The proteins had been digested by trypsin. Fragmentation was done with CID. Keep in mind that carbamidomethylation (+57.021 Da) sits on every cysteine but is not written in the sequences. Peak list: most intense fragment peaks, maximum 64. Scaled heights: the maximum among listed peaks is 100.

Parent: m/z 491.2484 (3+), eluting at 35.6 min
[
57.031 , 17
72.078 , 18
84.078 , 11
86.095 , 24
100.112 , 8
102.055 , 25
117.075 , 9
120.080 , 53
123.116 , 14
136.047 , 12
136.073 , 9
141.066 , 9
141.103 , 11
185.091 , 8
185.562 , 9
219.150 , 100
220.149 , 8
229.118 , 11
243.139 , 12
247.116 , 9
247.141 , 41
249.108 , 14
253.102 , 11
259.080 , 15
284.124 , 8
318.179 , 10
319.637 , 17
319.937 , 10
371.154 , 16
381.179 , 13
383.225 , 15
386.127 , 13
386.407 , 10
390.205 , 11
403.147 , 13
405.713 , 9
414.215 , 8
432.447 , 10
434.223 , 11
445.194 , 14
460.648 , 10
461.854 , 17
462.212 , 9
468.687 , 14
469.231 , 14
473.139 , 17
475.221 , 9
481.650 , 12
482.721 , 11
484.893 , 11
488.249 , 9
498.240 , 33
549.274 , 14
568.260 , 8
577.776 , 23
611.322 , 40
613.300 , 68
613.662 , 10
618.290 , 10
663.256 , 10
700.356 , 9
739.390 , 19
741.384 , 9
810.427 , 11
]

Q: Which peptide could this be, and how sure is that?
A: FVAGESAAGALDHAR
Match confidence: very strong, 99%

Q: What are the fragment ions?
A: 72.08 (imm. V), 86.10 (imm. L/I), 102.06 (imm. E), 120.08 (imm. F), 219.15 (a2), 229.12 (int(LD)), 247.14 (b2), 318.18 (b3), 405.71 (y8 2+), 498.24 (y4), 549.27 (y11 2+), 577.78 (y12 2+), 611.32 (y5), 613.30 (y13 2+), 739.39 (y7), 810.43 (y8)

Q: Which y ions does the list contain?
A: y4, y5, y7, y8, y11, y12 and y13.

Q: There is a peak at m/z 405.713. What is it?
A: That's y8 2+ at m/z 405.713, in other words the last 8 residues (AGALDHAR), charge 2+.

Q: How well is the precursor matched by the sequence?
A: We calculate m/z 491.2478, so the error is +1.2 ppm.

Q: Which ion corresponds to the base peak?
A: m/z 219.150, ion a2, the first 2 residues (FV), charge 1+, minus CO.